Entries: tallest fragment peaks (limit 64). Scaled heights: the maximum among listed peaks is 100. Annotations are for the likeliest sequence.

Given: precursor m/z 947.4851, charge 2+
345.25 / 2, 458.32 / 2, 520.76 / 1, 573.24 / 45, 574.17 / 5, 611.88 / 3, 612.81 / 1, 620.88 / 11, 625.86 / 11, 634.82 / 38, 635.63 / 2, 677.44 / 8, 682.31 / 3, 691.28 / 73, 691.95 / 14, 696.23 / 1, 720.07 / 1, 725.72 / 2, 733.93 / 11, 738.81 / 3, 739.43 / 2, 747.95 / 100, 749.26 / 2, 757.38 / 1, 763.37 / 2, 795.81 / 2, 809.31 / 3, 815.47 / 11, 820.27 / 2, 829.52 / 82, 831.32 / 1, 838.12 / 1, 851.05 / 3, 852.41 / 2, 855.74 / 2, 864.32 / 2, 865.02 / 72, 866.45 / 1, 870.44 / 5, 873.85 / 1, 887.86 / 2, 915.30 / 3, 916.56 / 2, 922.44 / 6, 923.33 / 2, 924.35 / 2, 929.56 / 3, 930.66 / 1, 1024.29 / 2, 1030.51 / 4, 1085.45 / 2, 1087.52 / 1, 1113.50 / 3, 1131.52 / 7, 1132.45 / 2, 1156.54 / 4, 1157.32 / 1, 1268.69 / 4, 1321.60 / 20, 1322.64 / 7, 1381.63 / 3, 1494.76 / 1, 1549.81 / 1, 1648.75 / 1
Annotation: 747.95 is b11^2; 829.52 is b12^2; 691.28 is b10^2; 865.02 is b13^2; 573.24 is b3; 634.82 is b9^2; 1321.60 is y11; 625.86 is b9-H2O^2; 1322.64 is y11 M+1; 1131.52 is b8; 574.17 is b3 M+1; 870.44 is b6; 1030.51 is b7; 1268.69 is b9; 1381.63 is b10; 1113.50 is b8-H2O; 852.41 is b6-H2O; 345.25 is b1; 763.37 is y6; 1132.45 is b8 M+1; 1494.76 is b11; 757.38 is b5
Call: (tmt)-DLDPSLC(cam)THLIYAF [near certain]
Modifications: a TMT 6/10/11-plex tag on the N-terminus and carbamidomethylation on C7 | Elemental formula: C84[13C]4H133N18[15N]O25S | Theoretical neutral mass: 1892.9545 Da | Precursor error: +0.6 ppm | Intensity explained: 79% | Cleavages seen: 11 of 13 | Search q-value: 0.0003 | Protein match: Chitotriosidase-1 (CHIT1, Q13231) | Position in protein: 45-58 | Organism: Homo sapiens | Neutral mass: 1892.956 Da | Termini: one end was not made by the enzyme | Order not fixed by the main ion series: L2-D3, P4-S5

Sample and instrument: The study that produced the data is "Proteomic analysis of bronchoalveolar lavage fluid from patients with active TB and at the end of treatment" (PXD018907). Sampled organism(s): Homo sapiens. BALF supernatant filtered, concentrated, albumin/IgG depleted, acetone precipitated, FASP trypsin digestion, TMT 10-plex labelling, pooled, C18 StageTip high-pH fractionation (10 fractions); nanoLC C18, Orbitrap Fusion Lumos, positive DDA SPS-MS3. The sample: material: bronchoalveolar lavage fluid supernatant; mixed groups: active TB pretreatment and end of treatment in one TMT set; extract: albumin and IgG depleted, C18 StageTip fractionated peptides; fraction: fraction 5. The proteins underwent trypsin digestion. Acquired on Orbitrap Fusion Lumos with CID. Fragments were measured at unit resolution, so match them within 0.5 m/z.